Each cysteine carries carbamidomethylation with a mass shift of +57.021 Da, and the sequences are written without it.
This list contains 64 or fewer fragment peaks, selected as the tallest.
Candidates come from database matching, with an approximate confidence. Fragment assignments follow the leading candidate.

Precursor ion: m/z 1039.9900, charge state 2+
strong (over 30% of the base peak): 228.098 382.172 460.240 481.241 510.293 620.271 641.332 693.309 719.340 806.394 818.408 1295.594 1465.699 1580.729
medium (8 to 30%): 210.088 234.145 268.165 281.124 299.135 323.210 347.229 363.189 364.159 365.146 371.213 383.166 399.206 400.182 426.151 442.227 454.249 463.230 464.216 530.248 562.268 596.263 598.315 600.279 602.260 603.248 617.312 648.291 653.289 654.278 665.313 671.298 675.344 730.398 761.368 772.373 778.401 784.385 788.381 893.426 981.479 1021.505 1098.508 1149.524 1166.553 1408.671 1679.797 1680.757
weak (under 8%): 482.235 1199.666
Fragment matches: y(3)+ +SEK (363.189), y(4)+ +P (460.240), y(5)+ +C (620.271), y(6)+ +V (719.340), y(7)+ +V (818.408), y(8)+ +Y (981.479), y(10)+ +QG (1166.553), y(11)+ +E (1295.594), y(12)+ +L (1408.671), y(13)+ +G (1465.699), y(14)+ +D (1580.729), y(15)+ +V (1679.797), b(2)+ +(+42.01)-AN (228.098), b(3)+ +A (299.135), b(4)+ +T (400.182), b(7)+ +VDG (671.298), b(8)+ +L (784.385), b(11)+ +EQG (1098.508), y(4)-H2O+ (442.227), y(5)-H2O+ (602.260), y(5)-NH3+ (603.248), y(10)-NH3+ (1149.524), b(2)-H2O+ (210.088), b(3)-H2O+ (281.124), b(4)-H2O+ (382.172), b(5)-H2O+ (481.241), b(6)-H2O+ (596.263), b(7)-H2O+ (653.289), b(7)-NH3+ (654.278)
Ranked matches:
1) (+42.01)-ANATVDGLEQGYVVCPSEK: confident, 99%
Modifications: acetylation on the N-terminus
Elemental formula: C88H139N23O33S
Error: +1.4 ppm
Explained intensity: 57%
From protein: ATP-dependent RNA helicase DDX18 (DDX18, Q9NVP1)
Taxon: Homo sapiens
Order taken from the database: A1-N2, Q10-G11, S17-K19

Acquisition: Species sampled: Homo sapiens. Conditions of this sample: strain: OVISE; material: cultured cells; genotype: ARID1A mutant with tet-inducible wild-type ARID1A; treatment: vehicle (DMSO); time: 96 h; medium: RPMI 1640 with 10% fetal calf serum. The protein sample was treated with trypsin for digestion. Peptide fragmentation: HCD.